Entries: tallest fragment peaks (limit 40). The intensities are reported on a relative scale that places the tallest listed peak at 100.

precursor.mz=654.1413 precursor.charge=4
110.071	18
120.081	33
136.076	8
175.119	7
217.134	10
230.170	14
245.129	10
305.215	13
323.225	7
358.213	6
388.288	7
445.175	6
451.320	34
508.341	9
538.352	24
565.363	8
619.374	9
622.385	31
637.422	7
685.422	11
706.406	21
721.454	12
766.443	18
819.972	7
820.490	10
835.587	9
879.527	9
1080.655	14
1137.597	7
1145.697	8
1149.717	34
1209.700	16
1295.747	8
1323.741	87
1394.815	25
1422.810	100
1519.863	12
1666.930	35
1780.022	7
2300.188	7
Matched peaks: 451.320 = y1+, 565.363 = y2+, 622.385 = y3+, 721.454 = y4+, 1080.655 = b4+, 1209.700 = b5+, 1323.741 = b6+, 1422.810 = b7+, 1519.863 = b8+, 1666.930 = b9+, 1780.022 = b10+, 1295.747 = a6+, 1394.815 = a7+, 217.134 = int. PF-CO, 245.129 = int. PF, 358.213 = int. PFL, 120.081 = imm(F), 305.215 = cleaved tag
Best hit: [+304.2071]-VK[+304.2071]EDENVPFLLVGNK[+304.2071]
Assignment confidence: very strong
Runners-up: none
Elemental formula: C101[13C]21H200N22[15N]6O33
Calculated monoisotopic mass: 2612.5359 Da
Mass error: +0.1 ppm
Cleavages seen: 11 of 14
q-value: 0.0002
From protein: Ras-related protein Ral-A (Rala, P63322)
Location: 114-128
Species: Rattus norvegicus

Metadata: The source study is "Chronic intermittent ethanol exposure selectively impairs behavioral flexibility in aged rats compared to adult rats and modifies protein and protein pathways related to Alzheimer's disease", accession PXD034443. The sample derives from Rattus norvegicus. Sample conditions: material: hippocampus; time: young adult (8 weeks old at start); tmt mix: ethanol gavage and water gavage rats; fraction: 9. Protein cleavage by trypsin. Instrument | Q Exactive HF.